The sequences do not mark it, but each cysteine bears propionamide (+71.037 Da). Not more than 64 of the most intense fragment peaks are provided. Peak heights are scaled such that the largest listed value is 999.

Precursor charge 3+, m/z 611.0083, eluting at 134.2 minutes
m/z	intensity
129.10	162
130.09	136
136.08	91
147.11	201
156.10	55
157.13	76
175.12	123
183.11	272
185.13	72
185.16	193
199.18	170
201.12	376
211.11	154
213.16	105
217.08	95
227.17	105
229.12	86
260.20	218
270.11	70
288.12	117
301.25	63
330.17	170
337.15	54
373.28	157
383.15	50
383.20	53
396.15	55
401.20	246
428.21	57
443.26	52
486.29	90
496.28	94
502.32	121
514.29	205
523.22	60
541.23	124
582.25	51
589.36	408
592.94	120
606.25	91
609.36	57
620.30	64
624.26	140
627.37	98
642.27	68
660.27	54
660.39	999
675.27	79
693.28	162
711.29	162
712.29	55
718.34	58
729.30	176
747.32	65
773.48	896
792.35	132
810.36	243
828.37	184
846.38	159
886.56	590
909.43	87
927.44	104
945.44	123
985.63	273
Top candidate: EVGDGTTSVVILASELLK [secure, 99%]
Theoretical neutral mass: 1829.9986 Da
Precursor mass error: +2.4 ppm
Share of listed intensity explained: 69%
Measured neutral mass: 1830.003 Da
Order taken from the database: E1-V2, G3-S8
Annotation: 129.10 is y1-H2O | 130.09 is y1-NH3 | 147.11 is y1 | 157.13 is int. LA-CO | 185.13 is int. LA | 185.16 is int. VI-CO | 199.18 is int. IL-CO | 201.12 is a2 | 211.11 is b2-H2O | 213.16 is int. VI | 217.08 is int. SE | 227.17 is int. IL | 229.12 is b2 | 260.20 is y2 | 270.11 is int. ASE-H2O | 288.12 is int. ASE | 330.17 is int. SEL | 373.28 is y3 | 401.20 is int. LASE | 502.32 is y4 | 541.23 is b6-H2O | 589.36 is y5 | 642.27 is b7-H2O | 660.39 is y6 | 729.30 is b8-H2O | 747.32 is b8 | 773.48 is y7 | 828.37 is b9-H2O | 846.38 is b9 | 886.56 is y8 | 927.44 is b10-H2O | 985.63 is y9

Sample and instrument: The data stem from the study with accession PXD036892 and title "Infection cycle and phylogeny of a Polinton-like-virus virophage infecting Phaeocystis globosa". Experimental condition: method: Q Exactive HF. Proteolysis: trypsin. Acquired with HCD fragmentation.